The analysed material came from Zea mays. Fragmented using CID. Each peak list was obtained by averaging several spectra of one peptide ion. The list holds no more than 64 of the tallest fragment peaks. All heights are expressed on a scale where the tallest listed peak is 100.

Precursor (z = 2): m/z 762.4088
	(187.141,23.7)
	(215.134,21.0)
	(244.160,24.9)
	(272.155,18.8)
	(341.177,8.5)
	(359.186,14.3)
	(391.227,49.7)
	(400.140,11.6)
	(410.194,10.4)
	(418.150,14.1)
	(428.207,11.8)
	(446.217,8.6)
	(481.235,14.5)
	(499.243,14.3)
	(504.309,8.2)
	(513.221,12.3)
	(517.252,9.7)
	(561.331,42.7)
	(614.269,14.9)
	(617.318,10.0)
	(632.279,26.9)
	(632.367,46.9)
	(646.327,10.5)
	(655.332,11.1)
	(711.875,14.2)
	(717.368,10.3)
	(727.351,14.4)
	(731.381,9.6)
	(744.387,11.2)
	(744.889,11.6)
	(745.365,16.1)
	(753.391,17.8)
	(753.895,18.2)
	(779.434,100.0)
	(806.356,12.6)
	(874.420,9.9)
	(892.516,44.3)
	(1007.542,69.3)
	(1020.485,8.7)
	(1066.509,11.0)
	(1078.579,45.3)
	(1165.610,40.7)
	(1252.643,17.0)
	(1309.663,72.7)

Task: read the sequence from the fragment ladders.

At charge 2+, a precursor m/z of 762.4088 gives a neutral mass of 1522.803 Da.

y fragments, read from the C-terminus, starting with one water and one proton (19.018):
y2 244.160: +225.142 = perhaps K + P (order unknown)
y3 391.227: +147.067 = F
y4 504.309: +113.082 = L/I
y5 561.331: +57.022 = G
y6 632.367: +71.036 = A
y7 779.434: +147.067 = F
y8 892.516: +113.082 = L/I
y9 1007.542: +115.026 = D
y10 1078.579: +71.037 = A
y11 1165.610: +87.031 = S
y12 1252.643: +87.033 = S
y13 1309.663: +57.020 = G
Delta (MH+ - last y): 214.15 = perhaps L/I + T (order unknown)

We read the b series from the N-terminus, starting from a proton (1.007):
b2 215.134: +214.127 = perhaps L/I + T (order unknown)
b3 272.155: +57.021 = G
b4 359.186: +87.031 = S
b5 446.217: +87.031 = S
b6 517.252: +71.035 = A
b7 632.279: +115.027 = D
b8 745.365: +113.086 = L/I
b? 1020.485: +275.120 = perhaps F + Q, or K + M(+15.99) (order unknown)

Combined: [214.127]GSSADLFAGLF[225.142]. These steps give only the mass of each gap. L = Leu or Ile.

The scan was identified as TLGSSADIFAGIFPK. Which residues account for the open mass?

The gap of 214.127 is TL, calculated 214.132.
The gap of 225.142 is PK, calculated 225.148.
Total: 1522.803 Da calculated, 1522.803 Da from the precursor.

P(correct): 0.99
Assignments:
779.434 → y7
1309.663 → y13
1007.542 → y9
391.227 → y3
632.367 → y6
1078.579 → y10
892.516 → y8
561.331 → y5
1165.610 → y11
632.279 → b7
244.160 → y2
187.141 → a2
215.134 → b2
272.155 → b3
753.895 → parent-NH3²⁺
753.391 → parent-H2O²⁺
1252.643 → y12
745.365 → b8
614.269 → b7-H2O
727.351 → b8-H2O
499.243 → b6-H2O
359.186 → b4
711.875 → y14²⁺
428.207 → b5-H2O
655.332 → y13²⁺
646.327 → y13-H2O²⁺
717.368 → a8
874.420 → b9-H2O
517.252 → b6
1020.485 → b11
446.217 → b5
341.177 → b4-H2O
504.309 → y4